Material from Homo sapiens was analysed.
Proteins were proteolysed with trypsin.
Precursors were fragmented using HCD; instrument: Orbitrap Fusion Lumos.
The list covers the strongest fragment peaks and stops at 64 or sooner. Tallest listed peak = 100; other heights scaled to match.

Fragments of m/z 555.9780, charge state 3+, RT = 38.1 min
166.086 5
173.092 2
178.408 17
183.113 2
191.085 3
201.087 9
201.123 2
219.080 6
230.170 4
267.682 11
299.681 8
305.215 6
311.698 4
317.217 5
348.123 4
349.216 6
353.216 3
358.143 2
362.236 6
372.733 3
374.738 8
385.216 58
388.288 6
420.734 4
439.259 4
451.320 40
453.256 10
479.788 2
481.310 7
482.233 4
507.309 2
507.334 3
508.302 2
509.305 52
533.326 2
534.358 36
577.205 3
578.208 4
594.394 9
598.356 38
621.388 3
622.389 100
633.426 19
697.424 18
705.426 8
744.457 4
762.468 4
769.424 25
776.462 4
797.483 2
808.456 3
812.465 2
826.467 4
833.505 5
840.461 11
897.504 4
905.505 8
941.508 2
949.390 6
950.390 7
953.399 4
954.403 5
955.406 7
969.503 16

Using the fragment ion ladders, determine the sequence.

In neutral form, the 3+ precursor at m/z 555.9780 has a mass of 1664.912 Da.

y series from the C-terminal end, starting value H2O + H+ (19.018):
y1 451.320: +432.302 = K(+304.21)
y2 598.356: +147.036 = M(+15.99)
y3 697.424: +99.068 = V
y4 826.467: +129.043 = E
y5 897.504: +71.037 = A
Remainder from the last y ion to MH+: 768.42 = a gap, left open

The b series goes from the N-terminus, and its starting value is a proton (1.007):
b1 362.236: +361.229 = G with the terminal +304.21
b2 509.305: +147.069 = F
b3 622.389: +113.084 = L/I
b4 769.424: +147.035 = M(+15.99)
b5 840.461: +71.037 = A
b6 969.503: +129.042 = E
Gap between the last b ion and the whole peptide (MH+, less water): 678.41 = a gap, left open

[TMTpro]-GFIM[Oxidation]AEVM[Oxidation]K[TMTpro], calculated mass 1664.913 Da, is the peptide that was matched. Caveat: nothing in these steps tells L from I.

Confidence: firm, 99%
Annotated peaks: y1 = 451.32, y2 = 598.36, y2(2+) = 299.68, y3 = 697.42, y3(2+) = 349.22, y4 = 826.47, y5 = 897.50, b1 = 362.24, b2 = 509.31, b3 = 622.39, b4 = 769.42, b5 = 840.46, b6 = 969.50, y2-64 = 534.36, y2-64(2+) = 267.68, y3-64 = 633.43, y3-64(2+) = 317.22, y4-64 = 762.47, y4-18 = 808.46, y5-64 = 833.51, b4-64 = 705.43, b5-64 = 776.46, b6-64 = 905.51, a2 = 481.31, a3 = 594.39, a5 = 812.47, a6 = 941.51, internal AE-28 = 173.09, internal M[Oxidation]A-28 = 191.09, internal AE = 201.09, internal M[Oxidation]A = 219.08, internal M[Oxidation]AE = 348.12, tag ion = 305.22